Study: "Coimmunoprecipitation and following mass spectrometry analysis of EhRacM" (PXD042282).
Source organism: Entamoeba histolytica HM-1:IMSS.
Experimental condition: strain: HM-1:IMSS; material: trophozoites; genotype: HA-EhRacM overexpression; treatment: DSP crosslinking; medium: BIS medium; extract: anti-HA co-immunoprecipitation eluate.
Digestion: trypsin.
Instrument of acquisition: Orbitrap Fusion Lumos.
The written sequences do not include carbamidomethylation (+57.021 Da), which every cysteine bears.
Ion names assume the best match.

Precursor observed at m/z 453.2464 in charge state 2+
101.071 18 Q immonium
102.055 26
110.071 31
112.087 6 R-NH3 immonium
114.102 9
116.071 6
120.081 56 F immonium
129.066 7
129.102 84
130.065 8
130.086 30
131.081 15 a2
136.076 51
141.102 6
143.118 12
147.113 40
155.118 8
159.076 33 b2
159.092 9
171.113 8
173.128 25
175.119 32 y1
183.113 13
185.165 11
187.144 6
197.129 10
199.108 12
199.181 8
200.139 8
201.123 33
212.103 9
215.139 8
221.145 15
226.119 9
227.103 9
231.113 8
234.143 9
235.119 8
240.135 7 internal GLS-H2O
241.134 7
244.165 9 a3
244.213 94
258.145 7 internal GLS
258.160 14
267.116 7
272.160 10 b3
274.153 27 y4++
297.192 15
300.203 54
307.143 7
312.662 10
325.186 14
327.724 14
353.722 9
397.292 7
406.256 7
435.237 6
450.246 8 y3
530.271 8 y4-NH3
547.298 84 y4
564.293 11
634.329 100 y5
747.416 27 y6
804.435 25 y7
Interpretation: TGLSPQFR
P(correct): 0.99
Lower-ranked matches: none
PTMs: none; Chemical formula: C40H64N12O12; Precursor error: +1.7 ppm; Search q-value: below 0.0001; Taxon: Entamoeba histolytica